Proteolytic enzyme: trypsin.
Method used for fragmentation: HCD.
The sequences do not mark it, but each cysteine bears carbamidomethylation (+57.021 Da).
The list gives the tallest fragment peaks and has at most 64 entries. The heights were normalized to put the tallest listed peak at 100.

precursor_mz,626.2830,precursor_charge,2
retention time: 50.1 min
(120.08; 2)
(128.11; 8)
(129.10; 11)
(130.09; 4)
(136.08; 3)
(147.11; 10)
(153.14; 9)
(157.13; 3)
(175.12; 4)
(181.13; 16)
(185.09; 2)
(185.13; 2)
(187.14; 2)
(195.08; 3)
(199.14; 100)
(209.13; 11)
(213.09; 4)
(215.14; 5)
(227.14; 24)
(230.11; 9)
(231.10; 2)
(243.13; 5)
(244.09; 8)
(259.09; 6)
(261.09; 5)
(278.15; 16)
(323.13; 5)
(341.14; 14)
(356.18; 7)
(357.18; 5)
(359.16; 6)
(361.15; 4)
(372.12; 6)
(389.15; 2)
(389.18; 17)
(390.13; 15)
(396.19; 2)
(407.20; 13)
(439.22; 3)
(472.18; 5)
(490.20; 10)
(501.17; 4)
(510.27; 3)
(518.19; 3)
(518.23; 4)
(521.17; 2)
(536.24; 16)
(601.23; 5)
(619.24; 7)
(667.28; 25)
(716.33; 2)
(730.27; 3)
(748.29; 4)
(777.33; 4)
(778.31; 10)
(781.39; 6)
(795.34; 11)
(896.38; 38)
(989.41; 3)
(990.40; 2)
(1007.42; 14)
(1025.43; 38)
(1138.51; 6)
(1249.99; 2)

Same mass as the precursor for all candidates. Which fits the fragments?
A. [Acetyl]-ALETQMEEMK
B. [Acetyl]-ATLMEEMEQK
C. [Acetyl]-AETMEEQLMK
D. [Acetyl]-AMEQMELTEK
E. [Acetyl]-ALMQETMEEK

A, [Acetyl]-ALETQMEEMK. Number of matched b and y ions: 12 for A, 2 for B, 3 for C, 2 for D and 6 for E.

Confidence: secure
Fragment matches:
199.14	a2+
896.38	y7+
1025.43	y8+
667.28	y5+
227.14	b2+
389.18	y3-H2O+
278.15	y2+
536.24	y4+
390.13	int MEE
1007.42	y8-H2O+
341.14	int ETQ-H2O
407.20	y3+
795.34	y6+
209.13	b2-H2O+
129.10	y1-H2O+
147.11	y1+
778.31	y6-NH3+
490.20	int ETQM
230.11	int TQ
356.18	b3+
259.09	int EE
359.16	int ETQ
372.12	int MEE-H2O
1138.51	y9+
261.09	int ME
243.13	int LE
215.14	int LE-CO
777.33	y6-H2O+
213.09	int ET-H2O
130.09	y1-NH3+
361.15	int TQM
518.23	y4-H2O+
439.22	b4-H2O+
518.19	int QMEE
389.15	int QME
716.33	b6+
231.10	int ET
521.17	int MEEM